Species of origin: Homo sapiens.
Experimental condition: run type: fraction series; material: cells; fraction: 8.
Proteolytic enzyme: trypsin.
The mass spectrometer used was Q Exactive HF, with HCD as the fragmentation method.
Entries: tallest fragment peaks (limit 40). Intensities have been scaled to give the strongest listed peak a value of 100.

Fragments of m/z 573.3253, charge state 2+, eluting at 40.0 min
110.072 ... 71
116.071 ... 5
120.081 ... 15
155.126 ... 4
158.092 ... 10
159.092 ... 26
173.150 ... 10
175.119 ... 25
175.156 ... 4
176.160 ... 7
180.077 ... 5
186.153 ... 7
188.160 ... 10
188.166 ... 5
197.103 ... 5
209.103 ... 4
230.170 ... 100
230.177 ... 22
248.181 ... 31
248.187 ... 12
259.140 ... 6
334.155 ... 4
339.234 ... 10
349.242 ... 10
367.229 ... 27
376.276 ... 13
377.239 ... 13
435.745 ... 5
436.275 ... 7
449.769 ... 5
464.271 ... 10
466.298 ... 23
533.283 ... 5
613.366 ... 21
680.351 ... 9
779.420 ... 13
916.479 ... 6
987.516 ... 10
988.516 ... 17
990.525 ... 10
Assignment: (tmt)-HVFWATR [99%]
PTMs: a TMT 6/10/11-plex tag on the N-terminus | Error: +1.4 ppm | Share of listed intensity explained: 62% | Bonds covered: 5 of 6 | Organism: Homo sapiens | Residues the ladder does not order: W4-A5
Ion assignments: {"imm(H)": 110.072, "imm(F)": 120.081, "y1-NH3": 158.092, "imm(W)": 159.092, "y1": 175.119, "whole tag": 230.170, "y2-NH3": 259.140, "int. FW": 334.155, "a1": 339.234, "b1": 367.229, "b5^2+": 435.745, "b2": 466.298, "y4": 533.283, "b3": 613.366, "y5": 680.351, "y6": 779.420}